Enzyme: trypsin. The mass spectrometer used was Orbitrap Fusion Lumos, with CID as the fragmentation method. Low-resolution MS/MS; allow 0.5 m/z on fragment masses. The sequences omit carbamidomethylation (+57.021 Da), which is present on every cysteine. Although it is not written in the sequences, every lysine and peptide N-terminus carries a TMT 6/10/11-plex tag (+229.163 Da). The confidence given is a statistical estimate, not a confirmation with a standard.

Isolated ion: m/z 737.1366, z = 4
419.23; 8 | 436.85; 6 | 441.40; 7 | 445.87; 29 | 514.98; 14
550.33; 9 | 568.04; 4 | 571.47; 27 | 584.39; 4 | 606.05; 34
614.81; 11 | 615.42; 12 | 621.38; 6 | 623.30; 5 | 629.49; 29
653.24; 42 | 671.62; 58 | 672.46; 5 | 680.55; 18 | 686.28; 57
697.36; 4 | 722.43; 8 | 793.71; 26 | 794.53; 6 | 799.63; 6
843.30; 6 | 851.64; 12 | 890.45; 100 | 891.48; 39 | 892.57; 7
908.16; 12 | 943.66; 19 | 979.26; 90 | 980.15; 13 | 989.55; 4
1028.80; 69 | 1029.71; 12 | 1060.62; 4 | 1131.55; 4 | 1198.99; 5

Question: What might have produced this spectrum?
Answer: HSQDLAFLSMLNDIAAVPATAMPFR
Chance of being right: 99%

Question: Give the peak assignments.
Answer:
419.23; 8 y3 | 436.85; 6 none | 441.40; 7 b6(2+) | 445.87; 29 y8(2+) | 514.98; 14 b7(2+)
550.33; 9 y4 | 568.04; 4 none | 571.47; 27 b8(2+) | 584.39; 4 none | 606.05; 34 none
614.81; 11 b9(2+) | 615.42; 12 none | 621.38; 6 y5 | 623.30; 5 none | 629.49; 29 none
653.24; 42 none | 671.62; 58 y13-H2O(2+) or b10-H2O(2+) | 672.46; 5 none | 680.55; 18 y13(2+) or b10(2+) | 686.28; 57 none
697.36; 4 b4 | 722.43; 8 y6 | 793.71; 26 none | 794.53; 6 none | 799.63; 6 none
843.30; 6 none | 851.64; 12 b13(2+) | 890.45; 100 y8 | 891.48; 39 y8 isotope | 892.57; 7 none
908.16; 12 b14(2+) | 943.66; 19 b15(2+) | 979.26; 90 b16(2+) | 980.15; 13 none | 989.55; 4 y9
1028.80; 69 b17(2+) | 1029.71; 12 none | 1060.62; 4 y10 | 1131.55; 4 y11 | 1198.99; 5 b21(2+)

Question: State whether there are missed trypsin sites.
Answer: The peptide contains none.

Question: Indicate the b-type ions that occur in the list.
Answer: b4, b6, b7, b8, b9, b13, b14, b15, b16, b17 and b21.

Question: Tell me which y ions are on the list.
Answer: y3, y4, y5, y6, y8, y9, y10 and y11.